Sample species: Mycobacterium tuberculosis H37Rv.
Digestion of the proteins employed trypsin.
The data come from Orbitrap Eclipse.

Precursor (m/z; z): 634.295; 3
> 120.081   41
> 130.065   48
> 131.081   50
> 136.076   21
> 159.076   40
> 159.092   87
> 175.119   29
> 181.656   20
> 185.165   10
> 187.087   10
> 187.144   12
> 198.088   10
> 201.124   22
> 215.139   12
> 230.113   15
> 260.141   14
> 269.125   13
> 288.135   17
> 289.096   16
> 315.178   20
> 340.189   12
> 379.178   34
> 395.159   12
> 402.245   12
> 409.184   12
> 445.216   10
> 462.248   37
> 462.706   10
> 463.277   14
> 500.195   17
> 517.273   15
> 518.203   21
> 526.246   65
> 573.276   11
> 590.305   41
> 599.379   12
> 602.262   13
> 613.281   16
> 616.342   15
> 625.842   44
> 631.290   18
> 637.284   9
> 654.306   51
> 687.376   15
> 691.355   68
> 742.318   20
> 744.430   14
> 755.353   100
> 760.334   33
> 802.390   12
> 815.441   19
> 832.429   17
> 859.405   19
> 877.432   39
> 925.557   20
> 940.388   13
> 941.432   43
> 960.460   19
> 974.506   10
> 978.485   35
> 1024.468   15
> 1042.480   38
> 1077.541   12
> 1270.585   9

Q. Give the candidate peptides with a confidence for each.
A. SAAGC(cam)ALEVTWTQFGM(ox)R, confident, 99%

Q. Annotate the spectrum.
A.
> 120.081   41 [immonium F]
> 130.065   48 [?]
> 131.081   50 [a2]
> 136.076   21 [?]
> 159.076   40 [b2]
> 159.092   87 [immonium W]
> 175.119   29 [y1]
> 181.656   20 [?]
> 185.165   10 [?]
> 187.087   10 [?]
> 187.144   12 [?]
> 198.088   10 [?]
> 201.124   22 [internal-VT]
> 215.139   12 [?]
> 230.113   15 [b3]
> 260.141   14 [internal-TW-CO]
> 269.125   13 [b4-H2O]
> 288.135   17 [internal-TW]
> 289.096   16 [internal-AGC(cam)]
> 315.178   20 [y3-CH4SO]
> 340.189   12 [?]
> 379.178   34 [y3]
> 395.159   12 [?]
> 402.245   12 [?]
> 409.184   12 [?]
> 445.216   10 [?]
> 462.248   37 [y4-CH4SO]
> 462.706   10 [y7-NH3++]
> 463.277   14 [?]
> 500.195   17 [b6-H2O]
> 517.273   15 [?]
> 518.203   21 [b6]
> 526.246   65 [y4]
> 573.276   11 [?]
> 590.305   41 [y5-CH4SO]
> 599.379   12 [?]
> 602.262   13 [?]
> 613.281   16 [b7-H2O]
> 616.342   15 [?]
> 625.842   44 [?]
> 631.290   18 [b7]
> 637.284   9 [y5-NH3]
> 654.306   51 [y5]
> 687.376   15 [?]
> 691.355   68 [y6-CH4SO]
> 742.318   20 [b8-H2O]
> 744.430   14 [?]
> 755.353   100 [y6]
> 760.334   33 [b8]
> 802.390   12 [?]
> 815.441   19 [?]
> 832.429   17 [?]
> 859.405   19 [b9]
> 877.432   39 [y7-CH4SO]
> 925.557   20 [?]
> 940.388   13 [?]
> 941.432   43 [y7]
> 960.460   19 [b10]
> 974.506   10 [?]
> 978.485   35 [y8-CH4SO]
> 1024.468   15 [y8-H2O]
> 1042.480   38 [y8]
> 1077.541   12 [?]
> 1270.585   9 [y10]

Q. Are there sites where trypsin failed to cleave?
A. It has none.

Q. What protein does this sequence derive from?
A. Acyl-AMP synthetase (fadD31, I6Y7V6), residues 61 to 77.

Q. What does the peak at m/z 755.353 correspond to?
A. The signal at m/z 755.353 is annotated y6: the last 6 residues (TQFGMR), charge 1+.